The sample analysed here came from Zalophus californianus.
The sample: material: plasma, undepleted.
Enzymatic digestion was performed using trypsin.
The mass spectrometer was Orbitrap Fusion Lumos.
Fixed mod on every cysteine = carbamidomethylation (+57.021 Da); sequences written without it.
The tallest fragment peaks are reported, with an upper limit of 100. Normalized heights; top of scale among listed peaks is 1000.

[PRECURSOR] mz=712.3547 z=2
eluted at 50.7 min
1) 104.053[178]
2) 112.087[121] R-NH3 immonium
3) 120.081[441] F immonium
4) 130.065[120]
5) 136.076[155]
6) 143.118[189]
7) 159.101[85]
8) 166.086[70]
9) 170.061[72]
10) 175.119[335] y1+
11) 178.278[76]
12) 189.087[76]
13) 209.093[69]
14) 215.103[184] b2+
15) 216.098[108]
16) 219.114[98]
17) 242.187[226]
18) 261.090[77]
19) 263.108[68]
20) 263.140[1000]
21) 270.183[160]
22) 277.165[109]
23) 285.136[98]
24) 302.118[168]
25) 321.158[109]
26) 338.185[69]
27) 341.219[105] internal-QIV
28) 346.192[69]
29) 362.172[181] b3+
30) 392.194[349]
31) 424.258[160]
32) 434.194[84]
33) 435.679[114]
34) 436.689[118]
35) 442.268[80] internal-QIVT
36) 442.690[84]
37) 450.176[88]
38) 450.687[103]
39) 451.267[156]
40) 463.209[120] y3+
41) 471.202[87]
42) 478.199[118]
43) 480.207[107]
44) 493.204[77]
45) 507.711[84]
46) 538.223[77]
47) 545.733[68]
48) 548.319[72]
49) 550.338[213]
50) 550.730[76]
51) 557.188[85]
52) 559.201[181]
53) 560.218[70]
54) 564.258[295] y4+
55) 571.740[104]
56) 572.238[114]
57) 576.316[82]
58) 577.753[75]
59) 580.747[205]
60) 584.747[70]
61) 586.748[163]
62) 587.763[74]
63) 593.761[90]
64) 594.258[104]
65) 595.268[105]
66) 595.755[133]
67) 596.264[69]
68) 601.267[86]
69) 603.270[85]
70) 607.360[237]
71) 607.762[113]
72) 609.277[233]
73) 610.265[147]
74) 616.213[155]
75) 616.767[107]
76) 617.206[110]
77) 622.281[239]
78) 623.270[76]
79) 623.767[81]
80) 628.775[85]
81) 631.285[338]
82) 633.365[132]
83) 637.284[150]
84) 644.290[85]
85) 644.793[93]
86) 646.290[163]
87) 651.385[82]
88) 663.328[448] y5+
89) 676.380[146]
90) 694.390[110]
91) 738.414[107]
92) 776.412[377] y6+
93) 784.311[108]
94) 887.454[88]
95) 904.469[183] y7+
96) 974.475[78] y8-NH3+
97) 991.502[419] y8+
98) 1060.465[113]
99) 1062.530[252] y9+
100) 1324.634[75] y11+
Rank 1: VN(deam)FASQIVTCQR (confidence 99%)
Modified residues: deamidation on N2
Calculated monoisotopic mass: 1422.6925 Da
Intensity explained: 25%
Bond coverage: 10 of 11
Protein: C4b-binding protein alpha chain isoform X1 (C4BPA, A0A6J2ESF8)
Protein's organism: Zalophus californianus
Observed mass: 1422.695 Da